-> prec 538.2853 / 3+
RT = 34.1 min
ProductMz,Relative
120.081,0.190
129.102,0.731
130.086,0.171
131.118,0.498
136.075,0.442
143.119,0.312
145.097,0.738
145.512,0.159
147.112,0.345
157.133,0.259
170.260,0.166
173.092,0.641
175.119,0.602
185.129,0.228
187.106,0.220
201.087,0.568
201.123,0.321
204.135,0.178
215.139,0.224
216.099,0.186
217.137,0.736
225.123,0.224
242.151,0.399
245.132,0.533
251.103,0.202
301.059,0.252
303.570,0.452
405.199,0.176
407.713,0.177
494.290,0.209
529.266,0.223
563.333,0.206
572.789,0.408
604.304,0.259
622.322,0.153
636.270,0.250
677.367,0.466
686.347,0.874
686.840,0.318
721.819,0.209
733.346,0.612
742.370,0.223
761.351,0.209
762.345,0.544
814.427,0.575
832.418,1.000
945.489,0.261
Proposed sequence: LQGAVC(pam)GVHGGPPPPR
Match probability: 90%
Other contenders: nothing close
Mods: propionamide on C6
Molecular formula: C70H113N23O19S
Calculated mass: 1611.8304 Da
Share of listed intensity explained: 24%
Cleavages seen: 7 of 15
Protein: C-type mannose receptor 2 (MRC2, A0A3Q1M5H7)
Position in protein: 1237-1252
Protein's organism: Bos taurus
Neutral mass: 1611.834 Da
Labelled peaks:
175.119 → y1
225.123 → b2-NH3
242.151 → b2
407.713 → y8++
563.333 → y5
572.789 → y11++
622.322 → y12++
677.367 → y7
686.347 → y14++
814.427 → y8

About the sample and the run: This sample is of Bos taurus origin. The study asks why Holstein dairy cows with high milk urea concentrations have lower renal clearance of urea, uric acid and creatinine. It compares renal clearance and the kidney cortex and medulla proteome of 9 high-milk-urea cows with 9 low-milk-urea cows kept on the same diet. The sample: strain: German Holstein; material: kidney cortex and medulla; medium: total mixed ration, 15% crude protein. The protease here was trypsin. Instrument: Q Exactive HF.